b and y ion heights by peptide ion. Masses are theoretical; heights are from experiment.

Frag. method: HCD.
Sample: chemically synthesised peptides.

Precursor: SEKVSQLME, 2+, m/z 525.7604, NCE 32
148.060 (91) "y1", 217.082 (27) "b2", 279.101 (77) "y2"
330.172 (14) "b6++", 444.245 (33) "b4", 531.277 (9) "b5"
659.336 (80) "b6", 772.420 (100) "b7", 834.439 (17) "y7"
903.460 (13) "b8"

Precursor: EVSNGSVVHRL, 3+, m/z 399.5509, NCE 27
132.102 (10) "y1", 213.135 (4) "y3++", 229.118 (7) "b2"
262.669 (10) "y4++", 288.203 (18) "y2", 312.203 (11) "y5++"
355.719 (10) "y6++", 384.230 (68) "y7++", 425.262 (71) "y3"
441.251 (40) "y8++", 484.767 (100) "y9++", 524.330 (86) "y4"
533.275 (11) "b10++", 623.399 (34) "y5", 710.431 (17) "y6"
767.452 (40) "y7"

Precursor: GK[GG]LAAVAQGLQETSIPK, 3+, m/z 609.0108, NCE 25
147.113 (6) "y1", 244.166 (100) "y2", 300.167 (8) "b2"
327.700 (6) "b6++", 357.250 (7) "y3", 363.219 (16) "b7++"
401.719 (11) "y7++", 413.251 (11) "b3", 427.248 (8) "b8++"
444.282 (9) "y4", 455.759 (18) "b9++", 458.261 (8) "y8++"
484.288 (12) "b4", 486.772 (3) "y9++", 512.301 (5) "b10++"
545.329 (18) "y5", 550.801 (16) "y10++", 555.325 (28) "b5"
576.330 (3) "b11++", 586.320 (13) "y11++", 635.854 (2) "y12++"
640.852 (5) "b12++", 654.393 (65) "b6", 671.372 (2) "y13++"
674.372 (40) "y6", 725.430 (33) "b7", 734.891 (3) "b14++"
763.433 (1) "y15++", 791.433 (2) "b15++", 802.430 (68) "y7"
839.960 (1) "b16++", 853.489 (13) "b8", 910.510 (33) "b9"
915.515 (13) "y8", 972.536 (54) "y9", 1023.595 (8) "b10"
1100.595 (11) "y10", 1151.653 (2) "b11", 1171.632 (4) "y11"

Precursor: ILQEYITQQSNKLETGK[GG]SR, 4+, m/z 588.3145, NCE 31
175.119 (5) "y1", 227.175 (32) "b2", 262.151 (10) "y2"
331.683 (11) "y5++", 355.234 (14) "b3", 484.277 (16) "b4"
504.289 (9) "y3", 516.793 (12) "y8++", 530.945 (4) "y13+++"
561.310 (34) "y4", 573.815 (13) "y9++", 617.331 (79) "y10++"
647.340 (43) "b5", 662.358 (61) "y5", 681.360 (64) "y11++"
708.694 (6) "y17+++", 745.390 (53) "y12++", 746.389 (14) "y18+++"
760.424 (18) "b6", 791.401 (50) "y6", 795.913 (100) "y13++"
852.455 (25) "y14++", 904.485 (29) "y7", 933.987 (37) "y15++"
998.508 (19) "y16++"

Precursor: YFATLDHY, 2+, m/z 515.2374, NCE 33
182.081 (15) "y1", 311.139 (35) "b2", 319.140 (70) "y2"
382.176 (4) "b3", 424.701 (4) "b7++", 434.167 (32) "y3"
483.224 (2) "b4", 547.251 (18) "y4", 648.299 (34) "y5"
719.336 (100) "y6", 848.394 (7) "b7", 866.404 (31) "y7"

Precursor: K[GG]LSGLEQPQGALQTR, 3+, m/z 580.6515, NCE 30
175.119 (5) "y1", 276.167 (5) "y2", 356.229 (11) "b2"
371.708 (7) "b6++", 404.225 (10) "y3", 435.743 (73) "y8++"
443.261 (5) "b3", 500.283 (10) "b4", 517.309 (17) "y4"
588.346 (8) "y5", 613.367 (35) "b5", 645.368 (75) "y6"
649.347 (3) "y12++", 742.409 (33) "b6", 773.426 (23) "y7"
870.479 (100) "y8", 967.521 (2) "b8"

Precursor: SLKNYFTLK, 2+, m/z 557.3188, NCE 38
147.113 (100) "y1", 201.123 (20) "b2", 260.197 (48) "y2"
329.218 (5) "b3", 361.245 (56) "y3", 443.261 (15) "b4"
457.261 (25) "y7++", 508.313 (45) "y4", 513.803 (5) "y8++"
606.325 (18) "b5", 671.376 (47) "y5", 753.393 (8) "b6"
785.419 (98) "y6", 854.441 (4) "b7", 913.514 (64) "y7"

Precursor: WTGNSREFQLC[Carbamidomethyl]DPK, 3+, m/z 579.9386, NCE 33
147.113 (9) "y1", 244.166 (100) "y2", 288.134 (4) "b2"
359.193 (2) "y3", 519.223 (4) "y4", 632.307 (4) "y5"
640.309 (1) "y10++", 697.330 (2) "y11++", 725.841 (19) "y12++"
760.366 (2) "y6", 776.365 (16) "y13++", 796.352 (2) "b13++"

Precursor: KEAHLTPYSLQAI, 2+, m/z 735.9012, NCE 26
132.102 (9) "y1", 203.139 (16) "y2", 258.145 (1) "b2"
329.182 (8) "b3", 331.198 (14) "y3", 444.282 (3) "y4"
466.241 (7) "b4", 470.748 (3) "b8++", 514.264 (19) "b9++"
531.314 (2) "y5", 570.806 (25) "b10++", 579.325 (49) "b5"
634.835 (100) "b11++", 670.354 (92) "b12++", 680.373 (44) "b6"
791.430 (22) "y7", 892.477 (7) "y8", 940.489 (10) "b8"
1027.521 (10) "b9", 1140.605 (22) "b10", 1142.620 (1) "y10"
1268.663 (8) "b11"

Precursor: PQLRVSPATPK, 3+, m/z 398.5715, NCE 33
147.113 (38) "y1", 226.119 (14) "b2", 244.166 (100) "y2"
248.156 (7) "b4++", 257.155 (5) "y5++", 297.690 (3) "b5++"
341.206 (21) "b6++", 345.213 (6) "y3", 389.732 (15) "b7++"
416.250 (3) "y4", 425.251 (20) "b8++", 484.798 (15) "y9++"
495.304 (7) "b4", 513.303 (5) "y5", 548.827 (20) "y10++"
594.372 (2) "b5", 600.335 (2) "y6", 681.404 (24) "b6"
699.404 (3) "y7", 849.494 (22) "b8", 855.505 (2) "y8"
950.542 (3) "b9"

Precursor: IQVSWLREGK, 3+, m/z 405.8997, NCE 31
147.113 (8) "y1", 204.134 (20) "y2", 242.150 (26) "b2"
301.685 (3) "y5++", 333.177 (4) "y3", 394.724 (27) "y6++"
438.240 (69) "y7++", 487.775 (40) "y8++", 489.278 (25) "y4"
551.804 (10) "y9++", 602.362 (49) "y5", 788.441 (42) "y6"
875.473 (100) "y7", 974.542 (5) "y8"

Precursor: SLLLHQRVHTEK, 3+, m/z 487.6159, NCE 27
147.113 (4) "y1", 201.123 (17) "b2", 276.155 (1) "y2"
314.207 (7) "b3", 377.203 (3) "y3", 449.249 (6) "y7++"
514.262 (2) "y4", 517.778 (29) "y8++", 542.822 (1) "b9++"
574.320 (36) "y9++", 613.330 (2) "y5", 630.862 (100) "y10++"
657.867 (6) "b11++", 687.404 (4) "y11++", 897.490 (2) "y7"

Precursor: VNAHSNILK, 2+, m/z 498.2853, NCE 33
147.113 (100) "y1", 214.119 (49) "b2", 244.166 (4) "y4++"
260.197 (40) "y2", 285.156 (9) "b3", 312.148 (4) "b6++"
356.211 (47) "y6++", 368.690 (4) "b7++", 373.281 (2) "y3"
391.730 (24) "y7++", 422.215 (18) "b4", 448.751 (53) "y8++"
487.324 (16) "y4", 509.247 (9) "b5", 574.356 (53) "y5"
623.290 (42) "b6", 711.415 (53) "y6", 736.374 (64) "b7"
782.452 (47) "y7", 849.458 (11) "b8", 896.495 (22) "y8"